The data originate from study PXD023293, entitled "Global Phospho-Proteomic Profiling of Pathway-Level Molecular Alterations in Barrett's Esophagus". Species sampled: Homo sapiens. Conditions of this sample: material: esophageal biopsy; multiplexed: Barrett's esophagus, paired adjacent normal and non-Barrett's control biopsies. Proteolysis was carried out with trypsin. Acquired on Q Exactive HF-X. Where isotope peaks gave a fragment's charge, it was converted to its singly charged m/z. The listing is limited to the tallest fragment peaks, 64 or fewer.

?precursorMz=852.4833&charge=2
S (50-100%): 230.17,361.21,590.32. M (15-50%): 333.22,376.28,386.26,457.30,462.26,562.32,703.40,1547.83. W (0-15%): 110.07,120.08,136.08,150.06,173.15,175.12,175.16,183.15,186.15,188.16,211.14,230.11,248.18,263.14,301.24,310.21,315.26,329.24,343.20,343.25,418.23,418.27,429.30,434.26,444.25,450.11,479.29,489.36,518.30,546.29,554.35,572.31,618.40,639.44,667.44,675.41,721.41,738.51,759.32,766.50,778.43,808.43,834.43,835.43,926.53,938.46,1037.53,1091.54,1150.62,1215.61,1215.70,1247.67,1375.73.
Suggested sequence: [TMT6plex]-VGAPLVC[Carbamidomethyl]C[Carbamidomethyl]EIK[TMT6plex]
How sure: 0.99
Modified residues: a TMT 6/10/11-plex tag on the N-terminus, carbamidomethylation on C7, carbamidomethylation on C8 and a TMT 6/10/11-plex tag on K11
Formula: C69[13C]8H132N16[15N]2O20S2
Calculated monoisotopic mass: 1702.9516 Da
Cleavages seen: 10 of 10
Neutral mass: 1702.952 Da
Order taken from the database: none
Ion assignments: 376.28 y1 +K[TMT6plex], 489.36 y2 +I, 618.40 y3 +E, 778.43 y4 +C[Carbamidomethyl], 938.46 y5 +C[Carbamidomethyl], 1037.53 y6 +V, 1150.62 y7 +L, 1247.67 y8 +P, 1375.73 y10 +GA, 329.24 b1 +[TMT6plex]-V, 386.26 b2 +G, 457.30 b3 +A, 554.35 b4 +P, 667.44 b5 +L, 766.50 b6 +V, 926.53 b7 +C[Carbamidomethyl], 1215.61 b9 +C[Carbamidomethyl]E, 301.24 a1, 429.30 a3, 639.44 a5, 738.51 a6, 310.21 int. PLV, 450.11 int. C[Carbamidomethyl]C[Carbamidomethyl]E, 759.32 int. PLVC[Carbamidomethyl]C[Carbamidomethyl]E, 230.17 intact tag